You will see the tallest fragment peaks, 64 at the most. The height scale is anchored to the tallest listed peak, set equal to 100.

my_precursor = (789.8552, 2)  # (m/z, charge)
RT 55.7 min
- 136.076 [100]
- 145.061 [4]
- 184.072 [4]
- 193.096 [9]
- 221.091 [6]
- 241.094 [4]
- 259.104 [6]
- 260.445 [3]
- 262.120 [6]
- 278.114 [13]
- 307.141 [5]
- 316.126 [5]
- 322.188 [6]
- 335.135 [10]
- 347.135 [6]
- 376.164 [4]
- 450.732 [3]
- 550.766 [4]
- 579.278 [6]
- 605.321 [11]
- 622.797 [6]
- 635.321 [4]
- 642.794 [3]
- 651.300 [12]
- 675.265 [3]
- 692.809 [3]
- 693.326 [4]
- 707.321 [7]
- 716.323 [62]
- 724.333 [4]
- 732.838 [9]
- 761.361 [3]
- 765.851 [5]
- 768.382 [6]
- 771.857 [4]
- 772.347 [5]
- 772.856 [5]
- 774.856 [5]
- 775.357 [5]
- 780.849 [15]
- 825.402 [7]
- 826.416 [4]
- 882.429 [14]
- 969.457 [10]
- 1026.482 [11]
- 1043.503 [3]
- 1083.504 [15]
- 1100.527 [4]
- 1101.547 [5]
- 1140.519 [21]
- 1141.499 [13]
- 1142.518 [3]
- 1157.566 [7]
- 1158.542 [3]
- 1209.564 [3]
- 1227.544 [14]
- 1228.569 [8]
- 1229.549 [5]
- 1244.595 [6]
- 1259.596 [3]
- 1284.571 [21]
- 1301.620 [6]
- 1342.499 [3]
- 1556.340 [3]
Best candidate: GGYGSGGGSGGYGSRRF
Assignment confidence: high
Protein: Heterogeneous nuclear ribonucleoprotein A3 (HNRNPA3, P51991)
Precursor neutral mass: 1577.696 Da
Order not fixed by the main ion series: G8-R15
Matched peaks: 136.08 imm(Y), 1284.57 y14-NH3, 1140.52 y12-NH3, 780.85 prec-H2O++, 1083.50 y11-NH3, 882.43 y8-NH3, 1227.54 y13-NH3, 278.11 b3, 651.30 y14++, 605.32 y5-NH3, 1026.48 y10-NH3, 969.46 y9-NH3, 335.14 b4, 732.84 y15++, 193.10 internal GY-CO, 707.32 b16++, 1157.57 y12, 825.40 y7-NH3, 1244.60 y13, 322.19 y2, 259.10 internal GSGG, 221.09 internal GY, 1301.62 y14, 622.80 y13++, 579.28 y12++, 768.38 y6-NH3, 307.14 a4, 145.06 internal GS, 550.77 y11++, 1100.53 y11, 724.33 y15-NH3++, 1043.50 y10, 642.79 y14-NH3++

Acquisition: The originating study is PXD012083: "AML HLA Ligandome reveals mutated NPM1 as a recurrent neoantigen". Organism(s): Homo sapiens. Sample details: material: peripheral blood mononuclear cells; clinical group: acute myeloid leukemia; extract: HLA-bound peptides (immunoprecipitation). The peptides were analyzed without enzymatic digestion. Fragmentation mode: HCD.